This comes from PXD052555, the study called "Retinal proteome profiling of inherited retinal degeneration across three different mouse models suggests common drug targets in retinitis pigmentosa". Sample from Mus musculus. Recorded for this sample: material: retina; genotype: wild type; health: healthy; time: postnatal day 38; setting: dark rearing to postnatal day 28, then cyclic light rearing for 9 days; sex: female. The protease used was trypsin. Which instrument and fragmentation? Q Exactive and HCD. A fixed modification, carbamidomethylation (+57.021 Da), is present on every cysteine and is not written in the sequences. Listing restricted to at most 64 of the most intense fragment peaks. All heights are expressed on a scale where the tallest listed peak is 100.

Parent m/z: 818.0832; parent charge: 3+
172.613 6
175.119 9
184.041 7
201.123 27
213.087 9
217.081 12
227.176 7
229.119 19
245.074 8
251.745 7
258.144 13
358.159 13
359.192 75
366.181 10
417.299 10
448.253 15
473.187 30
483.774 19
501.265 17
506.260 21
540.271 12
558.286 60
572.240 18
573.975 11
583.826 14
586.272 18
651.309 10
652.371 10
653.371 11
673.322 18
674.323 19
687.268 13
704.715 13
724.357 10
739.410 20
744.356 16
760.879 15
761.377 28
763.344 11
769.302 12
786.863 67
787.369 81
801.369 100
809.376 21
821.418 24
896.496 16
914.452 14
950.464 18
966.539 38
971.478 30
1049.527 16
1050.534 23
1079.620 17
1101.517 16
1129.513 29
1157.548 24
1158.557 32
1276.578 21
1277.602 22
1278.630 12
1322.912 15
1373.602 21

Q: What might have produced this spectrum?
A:
1. GIREPVSVGALSEGEGLGADGPEQK: very strong, 99%

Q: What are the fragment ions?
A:
801.369 y8
558.286 y5
966.539 b10
1158.557 y12 13C
971.478 y10
761.377 b16-NH3++
1157.548 y12
1373.602 y14
739.410 b7
483.774 b10++
673.322 y6
950.464 y20++
1079.620 b11
501.265 y4
744.356 y7
760.879 b16-H2O++
448.253 b9++
583.826 b12++
914.452 y9
258.144 y2-NH3
540.271 y5-H2O
652.371 b6

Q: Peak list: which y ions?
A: y4, y5, y6, y7, y8, y9, y10, y12, y14 and y20.